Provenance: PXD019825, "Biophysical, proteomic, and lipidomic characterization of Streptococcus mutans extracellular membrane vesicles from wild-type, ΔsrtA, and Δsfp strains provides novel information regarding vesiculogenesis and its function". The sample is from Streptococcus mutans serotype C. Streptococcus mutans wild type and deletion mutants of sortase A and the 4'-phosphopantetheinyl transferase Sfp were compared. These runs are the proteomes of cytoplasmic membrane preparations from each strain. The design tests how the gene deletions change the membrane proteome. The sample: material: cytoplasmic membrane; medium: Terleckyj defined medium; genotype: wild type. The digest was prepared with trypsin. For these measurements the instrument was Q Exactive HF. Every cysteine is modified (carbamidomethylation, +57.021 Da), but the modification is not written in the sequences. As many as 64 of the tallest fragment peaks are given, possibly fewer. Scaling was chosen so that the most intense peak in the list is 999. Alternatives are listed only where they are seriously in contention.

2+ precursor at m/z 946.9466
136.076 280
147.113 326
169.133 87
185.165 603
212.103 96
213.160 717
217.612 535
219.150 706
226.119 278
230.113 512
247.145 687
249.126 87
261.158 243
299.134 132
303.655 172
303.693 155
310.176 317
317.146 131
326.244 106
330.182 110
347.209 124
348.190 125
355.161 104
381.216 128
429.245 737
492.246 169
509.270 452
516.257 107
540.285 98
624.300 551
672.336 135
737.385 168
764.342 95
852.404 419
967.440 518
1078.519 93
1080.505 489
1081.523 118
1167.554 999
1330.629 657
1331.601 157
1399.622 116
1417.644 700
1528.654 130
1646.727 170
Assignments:
  1167.554 y10
  219.150 a2
  1417.644 y12
  247.145 b2
  1330.629 y11
  624.300 y5
  967.440 y8
  230.113 TQ internal
  1080.505 y9
  509.270 y4
  852.404 y7
  147.113 y1
  310.176 y2
  136.076 Y immonium
  1646.727 y14
  492.246 y4-NH3
  737.385 y6
  299.134 TQS-H2O internal
  317.146 TQS internal
  1528.654 y13-NH3
  381.216 y3
  348.190 b3
  1399.622 y12-H2O
  330.182 b3-H2O
  212.103 TQ-H2O internal
  764.342 y13-H2O^2+
  249.126 FT internal
Match: VFTQSYSLDDIDQAYK
Probability correct: 99%
Modifications: none; Chemical formula: C85H125N19O30; Error: -2.8 ppm; Explained intensity: 67%; Cleavages seen: 14 of 15; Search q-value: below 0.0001; Organism: Streptococcus mutans; Neutral mass: 1891.879 Da; Order taken from the database: V1-F2